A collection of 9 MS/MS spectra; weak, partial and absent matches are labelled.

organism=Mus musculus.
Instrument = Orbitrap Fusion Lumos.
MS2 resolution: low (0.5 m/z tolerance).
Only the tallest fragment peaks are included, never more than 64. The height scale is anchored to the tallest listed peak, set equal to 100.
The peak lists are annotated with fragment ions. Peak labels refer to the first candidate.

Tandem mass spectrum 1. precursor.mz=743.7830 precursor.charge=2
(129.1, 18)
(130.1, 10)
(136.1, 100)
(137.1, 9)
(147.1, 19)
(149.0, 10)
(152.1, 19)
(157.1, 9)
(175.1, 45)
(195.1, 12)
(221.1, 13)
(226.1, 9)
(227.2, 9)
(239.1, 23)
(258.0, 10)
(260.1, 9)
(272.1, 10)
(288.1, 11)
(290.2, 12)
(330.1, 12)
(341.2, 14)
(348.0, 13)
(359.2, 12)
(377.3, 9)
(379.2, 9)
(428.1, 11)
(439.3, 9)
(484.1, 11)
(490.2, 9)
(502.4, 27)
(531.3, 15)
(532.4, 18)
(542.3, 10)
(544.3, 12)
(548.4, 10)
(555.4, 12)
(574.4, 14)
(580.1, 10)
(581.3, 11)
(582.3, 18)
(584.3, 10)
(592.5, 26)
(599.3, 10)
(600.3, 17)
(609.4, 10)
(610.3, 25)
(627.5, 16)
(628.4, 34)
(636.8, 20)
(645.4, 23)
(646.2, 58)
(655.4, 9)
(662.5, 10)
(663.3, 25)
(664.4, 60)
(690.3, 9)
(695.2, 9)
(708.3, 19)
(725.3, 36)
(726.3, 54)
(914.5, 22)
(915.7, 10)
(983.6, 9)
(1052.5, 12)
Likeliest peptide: unassigned

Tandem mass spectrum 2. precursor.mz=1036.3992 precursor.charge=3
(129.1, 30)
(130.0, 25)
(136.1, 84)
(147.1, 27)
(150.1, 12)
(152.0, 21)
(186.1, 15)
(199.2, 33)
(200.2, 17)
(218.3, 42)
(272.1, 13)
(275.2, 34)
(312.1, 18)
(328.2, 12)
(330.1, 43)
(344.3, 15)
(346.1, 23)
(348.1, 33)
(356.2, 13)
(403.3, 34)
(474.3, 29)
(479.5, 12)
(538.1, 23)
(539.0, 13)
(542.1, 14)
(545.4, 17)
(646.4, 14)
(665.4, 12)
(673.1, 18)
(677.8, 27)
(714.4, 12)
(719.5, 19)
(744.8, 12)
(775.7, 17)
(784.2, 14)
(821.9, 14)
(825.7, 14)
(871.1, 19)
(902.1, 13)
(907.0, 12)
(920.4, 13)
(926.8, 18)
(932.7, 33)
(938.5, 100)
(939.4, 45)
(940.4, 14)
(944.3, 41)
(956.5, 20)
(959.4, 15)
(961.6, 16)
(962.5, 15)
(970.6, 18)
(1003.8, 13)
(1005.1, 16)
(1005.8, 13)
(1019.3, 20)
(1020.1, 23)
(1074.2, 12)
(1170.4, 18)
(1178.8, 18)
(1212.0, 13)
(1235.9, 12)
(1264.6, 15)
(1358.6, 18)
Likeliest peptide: none found

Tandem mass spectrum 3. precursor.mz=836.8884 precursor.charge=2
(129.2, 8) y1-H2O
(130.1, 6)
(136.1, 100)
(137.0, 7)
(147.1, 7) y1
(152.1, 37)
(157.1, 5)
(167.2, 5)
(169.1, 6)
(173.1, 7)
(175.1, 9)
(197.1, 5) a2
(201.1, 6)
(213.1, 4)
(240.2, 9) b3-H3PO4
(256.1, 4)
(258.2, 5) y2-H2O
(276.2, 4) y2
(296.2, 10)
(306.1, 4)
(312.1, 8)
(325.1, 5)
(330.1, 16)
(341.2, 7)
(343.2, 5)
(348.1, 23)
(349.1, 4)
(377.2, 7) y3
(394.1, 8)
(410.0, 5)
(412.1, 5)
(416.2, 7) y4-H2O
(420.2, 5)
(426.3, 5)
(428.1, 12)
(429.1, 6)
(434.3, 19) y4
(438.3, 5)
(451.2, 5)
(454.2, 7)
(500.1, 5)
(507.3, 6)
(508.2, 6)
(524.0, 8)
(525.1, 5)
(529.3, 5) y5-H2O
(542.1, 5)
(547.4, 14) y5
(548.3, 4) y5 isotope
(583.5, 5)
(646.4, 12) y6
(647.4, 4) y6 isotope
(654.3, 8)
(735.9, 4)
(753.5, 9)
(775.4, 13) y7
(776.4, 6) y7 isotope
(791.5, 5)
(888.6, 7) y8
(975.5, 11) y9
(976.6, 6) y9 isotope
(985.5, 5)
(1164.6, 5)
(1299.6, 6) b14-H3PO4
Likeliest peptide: GS(ph)ISSGESIEVLGTEK
Estimated confidence: low, 50%
Alternative assignments: GSISS(ph)GESIEVLGTEK - very low, 25%; GSIS(ph)SGESIEVLGTEK - very low, 20%
Positional isomers that this scan does not fully resolve.

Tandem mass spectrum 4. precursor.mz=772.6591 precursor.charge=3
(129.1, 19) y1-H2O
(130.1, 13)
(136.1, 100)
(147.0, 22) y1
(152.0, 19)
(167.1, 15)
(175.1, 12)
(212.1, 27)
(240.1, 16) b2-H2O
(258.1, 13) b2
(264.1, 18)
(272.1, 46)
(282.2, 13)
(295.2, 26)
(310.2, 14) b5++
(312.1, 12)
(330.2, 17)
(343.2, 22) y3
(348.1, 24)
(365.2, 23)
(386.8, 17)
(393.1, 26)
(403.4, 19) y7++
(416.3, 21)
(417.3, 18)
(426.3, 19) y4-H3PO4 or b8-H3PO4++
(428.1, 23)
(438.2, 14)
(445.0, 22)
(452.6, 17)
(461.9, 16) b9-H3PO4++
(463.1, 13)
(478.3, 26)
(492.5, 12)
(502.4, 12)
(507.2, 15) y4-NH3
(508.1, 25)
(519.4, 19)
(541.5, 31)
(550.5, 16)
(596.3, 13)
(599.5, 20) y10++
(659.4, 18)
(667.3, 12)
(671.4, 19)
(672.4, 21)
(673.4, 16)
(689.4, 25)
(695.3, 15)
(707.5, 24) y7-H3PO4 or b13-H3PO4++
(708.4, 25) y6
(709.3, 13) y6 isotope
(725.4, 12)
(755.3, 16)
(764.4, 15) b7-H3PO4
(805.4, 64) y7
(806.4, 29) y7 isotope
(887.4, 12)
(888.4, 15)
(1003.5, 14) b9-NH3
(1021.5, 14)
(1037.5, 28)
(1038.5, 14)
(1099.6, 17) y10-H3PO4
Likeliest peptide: EKS(ph)PPDQSAVPNT(ph)PPST(ph)PVK
Estimated confidence: moderate, 65%
Alternative assignments: EKSPPDQS(ph)AVPNT(ph)PPST(ph)PVK - very low, 25%
Positional isomers that this scan does not fully resolve.

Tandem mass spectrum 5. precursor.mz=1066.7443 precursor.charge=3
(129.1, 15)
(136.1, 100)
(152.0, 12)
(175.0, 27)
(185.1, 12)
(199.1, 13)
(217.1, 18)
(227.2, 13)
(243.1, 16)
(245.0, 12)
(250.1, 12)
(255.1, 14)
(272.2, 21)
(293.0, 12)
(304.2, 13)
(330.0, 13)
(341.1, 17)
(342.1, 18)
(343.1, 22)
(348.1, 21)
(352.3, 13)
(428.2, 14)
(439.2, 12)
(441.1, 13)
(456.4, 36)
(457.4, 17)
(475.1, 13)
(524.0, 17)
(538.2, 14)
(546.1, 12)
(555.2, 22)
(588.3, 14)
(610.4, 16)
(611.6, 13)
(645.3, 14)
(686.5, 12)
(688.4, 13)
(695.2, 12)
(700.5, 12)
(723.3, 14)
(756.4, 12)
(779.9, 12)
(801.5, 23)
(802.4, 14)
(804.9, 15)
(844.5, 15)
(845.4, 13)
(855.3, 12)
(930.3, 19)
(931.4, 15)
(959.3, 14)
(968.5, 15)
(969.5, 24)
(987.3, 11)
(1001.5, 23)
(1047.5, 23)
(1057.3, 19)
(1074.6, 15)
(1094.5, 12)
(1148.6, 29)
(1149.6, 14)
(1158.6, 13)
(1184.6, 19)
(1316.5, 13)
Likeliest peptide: no reliable match

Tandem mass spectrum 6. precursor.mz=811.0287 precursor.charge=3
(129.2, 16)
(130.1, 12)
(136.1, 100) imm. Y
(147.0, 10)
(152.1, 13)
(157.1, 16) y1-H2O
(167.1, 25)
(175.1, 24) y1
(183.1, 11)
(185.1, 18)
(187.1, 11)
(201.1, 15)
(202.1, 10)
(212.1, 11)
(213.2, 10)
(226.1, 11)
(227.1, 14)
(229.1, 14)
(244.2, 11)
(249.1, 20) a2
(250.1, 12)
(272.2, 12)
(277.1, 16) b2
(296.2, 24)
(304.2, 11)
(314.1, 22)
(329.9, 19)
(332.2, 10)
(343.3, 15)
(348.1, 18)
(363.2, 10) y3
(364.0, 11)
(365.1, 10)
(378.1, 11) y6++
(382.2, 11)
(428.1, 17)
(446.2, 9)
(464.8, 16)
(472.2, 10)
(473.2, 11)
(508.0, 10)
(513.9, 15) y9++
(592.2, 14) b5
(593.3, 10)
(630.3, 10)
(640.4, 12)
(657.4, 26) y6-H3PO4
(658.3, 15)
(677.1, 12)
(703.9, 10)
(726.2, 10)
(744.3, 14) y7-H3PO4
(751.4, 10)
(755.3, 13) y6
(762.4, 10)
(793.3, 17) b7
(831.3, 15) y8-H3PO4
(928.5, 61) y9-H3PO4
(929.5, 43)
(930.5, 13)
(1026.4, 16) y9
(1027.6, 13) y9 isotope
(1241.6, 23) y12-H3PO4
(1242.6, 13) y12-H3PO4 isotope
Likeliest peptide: YLAEDSNISVPSEPSSPQS(ph)STR
Estimated confidence: high, 85%
Alternative assignments: YLAEDSNISVPSEPSSPQSS(ph)TR - very low, 5%
Positional isomers that this scan does not fully resolve.
Precursor error: +2.3 ppm
Residues the ladder does not order: Y1-L2, A3-D5, S6-N7, I8-E13, P14-S16, P17-S19, S20-T21

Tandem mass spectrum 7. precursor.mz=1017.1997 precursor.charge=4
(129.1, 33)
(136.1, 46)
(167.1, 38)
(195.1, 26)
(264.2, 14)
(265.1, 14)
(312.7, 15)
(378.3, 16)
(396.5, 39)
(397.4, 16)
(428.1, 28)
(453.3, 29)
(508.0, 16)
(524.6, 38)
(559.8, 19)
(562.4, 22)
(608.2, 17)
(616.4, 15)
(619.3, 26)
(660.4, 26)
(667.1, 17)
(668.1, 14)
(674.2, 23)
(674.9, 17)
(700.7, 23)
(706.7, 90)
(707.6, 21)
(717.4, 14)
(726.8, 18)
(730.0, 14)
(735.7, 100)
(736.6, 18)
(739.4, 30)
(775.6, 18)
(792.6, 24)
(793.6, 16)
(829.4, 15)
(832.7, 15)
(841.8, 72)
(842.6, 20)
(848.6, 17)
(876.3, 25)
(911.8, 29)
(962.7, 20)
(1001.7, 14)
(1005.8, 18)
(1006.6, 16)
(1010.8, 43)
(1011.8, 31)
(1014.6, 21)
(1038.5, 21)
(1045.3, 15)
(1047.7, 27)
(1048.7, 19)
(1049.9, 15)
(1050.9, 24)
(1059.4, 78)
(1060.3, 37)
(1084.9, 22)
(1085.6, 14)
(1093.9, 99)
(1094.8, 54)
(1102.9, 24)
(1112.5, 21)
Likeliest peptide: not identified

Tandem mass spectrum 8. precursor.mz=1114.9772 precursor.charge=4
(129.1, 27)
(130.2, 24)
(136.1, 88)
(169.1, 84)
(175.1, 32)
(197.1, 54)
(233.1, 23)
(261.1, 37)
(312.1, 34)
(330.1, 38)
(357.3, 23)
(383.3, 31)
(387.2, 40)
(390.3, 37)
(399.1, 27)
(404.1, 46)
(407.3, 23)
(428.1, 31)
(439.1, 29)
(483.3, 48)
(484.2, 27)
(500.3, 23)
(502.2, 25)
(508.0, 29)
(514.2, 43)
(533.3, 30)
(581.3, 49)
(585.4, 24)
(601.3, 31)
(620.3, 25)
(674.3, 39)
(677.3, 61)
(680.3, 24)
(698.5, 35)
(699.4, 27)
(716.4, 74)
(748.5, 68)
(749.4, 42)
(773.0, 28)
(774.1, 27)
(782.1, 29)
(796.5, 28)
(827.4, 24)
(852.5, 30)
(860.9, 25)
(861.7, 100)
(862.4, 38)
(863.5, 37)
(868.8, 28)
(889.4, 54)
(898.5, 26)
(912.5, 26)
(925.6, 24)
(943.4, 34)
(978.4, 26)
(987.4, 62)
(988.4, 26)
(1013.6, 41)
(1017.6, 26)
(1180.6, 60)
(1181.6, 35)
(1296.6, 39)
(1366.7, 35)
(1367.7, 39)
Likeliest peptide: unknown

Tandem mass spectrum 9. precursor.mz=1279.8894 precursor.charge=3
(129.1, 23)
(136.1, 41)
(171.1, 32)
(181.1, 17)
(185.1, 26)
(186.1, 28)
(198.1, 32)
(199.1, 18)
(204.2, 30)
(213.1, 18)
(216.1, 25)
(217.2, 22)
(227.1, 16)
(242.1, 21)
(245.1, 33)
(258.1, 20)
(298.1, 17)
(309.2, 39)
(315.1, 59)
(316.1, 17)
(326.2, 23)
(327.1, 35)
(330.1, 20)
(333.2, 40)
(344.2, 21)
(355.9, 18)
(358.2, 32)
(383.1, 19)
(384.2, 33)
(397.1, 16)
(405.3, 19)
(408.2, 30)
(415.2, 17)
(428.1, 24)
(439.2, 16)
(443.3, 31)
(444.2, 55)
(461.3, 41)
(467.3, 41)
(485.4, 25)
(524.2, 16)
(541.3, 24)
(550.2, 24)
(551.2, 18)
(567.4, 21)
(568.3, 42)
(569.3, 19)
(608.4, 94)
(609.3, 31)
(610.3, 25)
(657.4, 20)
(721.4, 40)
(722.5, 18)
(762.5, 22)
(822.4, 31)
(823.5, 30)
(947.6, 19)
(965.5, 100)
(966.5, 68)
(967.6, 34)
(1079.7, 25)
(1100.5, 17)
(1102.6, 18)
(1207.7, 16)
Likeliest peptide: unidentified